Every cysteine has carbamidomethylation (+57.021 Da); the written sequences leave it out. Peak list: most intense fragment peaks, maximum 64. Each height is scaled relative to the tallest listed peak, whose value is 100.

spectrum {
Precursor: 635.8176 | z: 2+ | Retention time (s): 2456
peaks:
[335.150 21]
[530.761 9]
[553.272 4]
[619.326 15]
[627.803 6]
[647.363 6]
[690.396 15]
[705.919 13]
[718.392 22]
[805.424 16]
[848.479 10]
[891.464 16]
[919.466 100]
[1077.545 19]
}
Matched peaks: 619.326 is b5+ | 718.392 is b6+ +V | 805.424 is b7+ +S | 919.466 is b8+ +N | 553.272 is b9++ +W | 690.396 is a6+
Best match: LRDFSVSNWF 0.99
Mods: none | Chemical formula: C60H83N15O16 | Calculated monoisotopic mass: 1269.6142 Da | Precursor error: +5.1 ppm | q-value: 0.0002 | Stretches of unproven order: L1-S5

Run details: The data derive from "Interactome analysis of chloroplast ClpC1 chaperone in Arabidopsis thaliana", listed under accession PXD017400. The biological material was derived from Arabidopsis thaliana. The proteins were cleaved with trypsin. Instrument of acquisition: Q Exactive.